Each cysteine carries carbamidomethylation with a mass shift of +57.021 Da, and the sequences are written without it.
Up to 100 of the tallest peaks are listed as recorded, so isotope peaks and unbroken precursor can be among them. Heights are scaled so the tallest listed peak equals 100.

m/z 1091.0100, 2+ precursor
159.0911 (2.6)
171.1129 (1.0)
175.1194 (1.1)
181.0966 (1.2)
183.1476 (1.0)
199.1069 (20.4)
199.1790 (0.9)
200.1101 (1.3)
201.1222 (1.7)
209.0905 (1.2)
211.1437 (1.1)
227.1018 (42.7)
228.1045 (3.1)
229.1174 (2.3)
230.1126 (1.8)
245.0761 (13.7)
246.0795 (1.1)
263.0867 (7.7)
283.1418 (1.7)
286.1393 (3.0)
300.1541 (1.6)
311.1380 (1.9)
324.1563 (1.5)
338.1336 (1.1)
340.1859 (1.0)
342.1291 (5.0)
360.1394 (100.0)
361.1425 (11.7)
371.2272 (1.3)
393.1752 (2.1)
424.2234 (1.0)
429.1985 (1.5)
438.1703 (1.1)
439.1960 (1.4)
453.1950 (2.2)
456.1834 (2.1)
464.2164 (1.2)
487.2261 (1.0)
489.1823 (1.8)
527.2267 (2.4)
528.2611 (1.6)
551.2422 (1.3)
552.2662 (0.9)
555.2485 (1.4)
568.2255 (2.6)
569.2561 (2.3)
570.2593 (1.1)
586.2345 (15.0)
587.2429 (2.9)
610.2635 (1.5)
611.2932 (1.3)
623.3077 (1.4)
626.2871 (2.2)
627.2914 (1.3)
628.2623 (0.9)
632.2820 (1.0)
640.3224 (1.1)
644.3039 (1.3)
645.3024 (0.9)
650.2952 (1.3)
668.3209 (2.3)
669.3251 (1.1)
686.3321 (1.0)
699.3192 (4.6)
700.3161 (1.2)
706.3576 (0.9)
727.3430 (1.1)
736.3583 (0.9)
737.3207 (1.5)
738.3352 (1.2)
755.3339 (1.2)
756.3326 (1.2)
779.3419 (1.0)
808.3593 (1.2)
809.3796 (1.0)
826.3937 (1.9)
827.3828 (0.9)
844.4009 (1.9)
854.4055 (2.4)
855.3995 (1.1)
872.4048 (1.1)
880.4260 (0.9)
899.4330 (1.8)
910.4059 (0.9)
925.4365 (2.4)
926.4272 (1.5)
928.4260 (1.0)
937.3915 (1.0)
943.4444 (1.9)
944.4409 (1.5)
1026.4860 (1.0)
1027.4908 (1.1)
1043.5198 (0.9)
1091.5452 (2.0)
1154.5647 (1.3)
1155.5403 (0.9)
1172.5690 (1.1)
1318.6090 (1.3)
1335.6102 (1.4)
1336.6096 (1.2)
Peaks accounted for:
263.0867	y2
360.1394	y3
489.1823	y4
586.2345	y5
699.3192	y6
229.1174	b2
286.1393	b3
528.2611	b5
686.3321	b7
872.4048	b8
943.4444	b9
1335.6102	b12
245.0761	y2-H2O
342.1291	y3-H2O
568.2255	y5-H2O
668.3209	b7-H2O
854.4055	b8-H2O
925.4365	b9-H2O
1026.4860	b10-H2O
1155.5403	b11-NH3
201.1222	a2
171.1129	internal GI
183.1476	internal LP-CO
199.1069	internal PE-CO
209.0905	internal PE-H2O
211.1437	internal LP
227.1018	internal PE
230.1126	internal TQ
283.1418	internal YF-CO
300.1541	internal EGI
311.1380	internal YF
324.1563	internal PEP
340.1859	internal LPE
393.1752	internal TQY
424.2234	internal YFL
429.1985	internal EGIE
439.1960	internal QYF
453.1950	internal PEPE
464.2164	internal ATQY
487.2261	internal WATQ
159.0911	imm. W
200.1101	internal PE-CO M+1
228.1045	internal PE M+1
246.0795	y2-H2O M+1
361.1425	y3 M+1
587.2429	y5 M+1
669.3251	b7-H2O M+1
700.3161	y6 M+1
944.4409	b9 M+1
1027.4908	b10-H2O M+1
1336.6096	b12 M+1
Candidate peptides:
1) VEGIEGTWATQYFLPEPED, 99%
Modified residues: none
Monoisotopic mass: 2179.9950 Da
Share of listed intensity explained: 82%
Bond coverage: 12 of 18
Stretches of unproven order: V1-E2, I4-E5, G6-T7, T10-Y12, E18-D19

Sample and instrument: Peptides were produced with trypsin as the protease. Data were collected on Orbitrap Fusion Lumos.